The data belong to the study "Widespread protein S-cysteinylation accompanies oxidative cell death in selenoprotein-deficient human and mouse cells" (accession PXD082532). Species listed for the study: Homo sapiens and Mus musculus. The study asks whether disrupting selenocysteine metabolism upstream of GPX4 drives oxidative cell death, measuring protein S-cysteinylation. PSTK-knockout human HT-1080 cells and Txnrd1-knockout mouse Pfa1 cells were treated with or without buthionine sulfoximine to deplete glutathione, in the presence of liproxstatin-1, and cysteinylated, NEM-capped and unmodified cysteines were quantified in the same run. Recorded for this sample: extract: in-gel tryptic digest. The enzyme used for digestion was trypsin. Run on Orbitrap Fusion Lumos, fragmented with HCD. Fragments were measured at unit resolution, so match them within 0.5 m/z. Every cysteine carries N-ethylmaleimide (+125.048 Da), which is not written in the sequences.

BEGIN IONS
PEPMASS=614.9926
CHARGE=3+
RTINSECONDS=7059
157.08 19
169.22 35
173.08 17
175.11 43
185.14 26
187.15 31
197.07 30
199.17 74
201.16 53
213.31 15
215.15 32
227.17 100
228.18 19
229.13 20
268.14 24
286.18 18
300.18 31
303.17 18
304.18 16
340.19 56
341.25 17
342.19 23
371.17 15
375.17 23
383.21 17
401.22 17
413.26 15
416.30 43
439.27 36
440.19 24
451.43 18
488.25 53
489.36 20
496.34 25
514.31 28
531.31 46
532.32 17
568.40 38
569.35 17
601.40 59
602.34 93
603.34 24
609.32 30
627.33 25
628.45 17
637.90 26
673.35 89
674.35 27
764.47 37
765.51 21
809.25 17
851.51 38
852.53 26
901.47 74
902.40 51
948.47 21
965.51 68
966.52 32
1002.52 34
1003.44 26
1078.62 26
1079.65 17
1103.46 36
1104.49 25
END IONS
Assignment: LTAIDILTTCAADIQR [0.99]
Elemental formula: C79H135N21O27S
Monoisotopic mass: 1841.9557 Da
Explained intensity: 41%
Bond coverage: 13 of 15
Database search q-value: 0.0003
Precursor neutral mass: 1841.956 Da
Residues the ladder does not order: L1-T2, I4-D5
Identified fragments: 175.11 y1, 303.17 y2, 416.30 y3, 531.31 y4, 602.34 y5, 673.35 y6, 901.47 y7, 451.43 y7 2+, 1002.52 y8, 1103.46 y9, 215.15 b2, 286.18 b3, 514.31 b5, 627.33 b6, 157.08 y1-H2O, 268.14 b3-H2O, 496.34 b5-H2O, 187.15 a2, 532.32 y4 isotope, 603.34 y5 isotope, 674.35 y6 isotope, 902.40 y7 isotope, 1003.44 y8 isotope, 1104.49 y9 isotope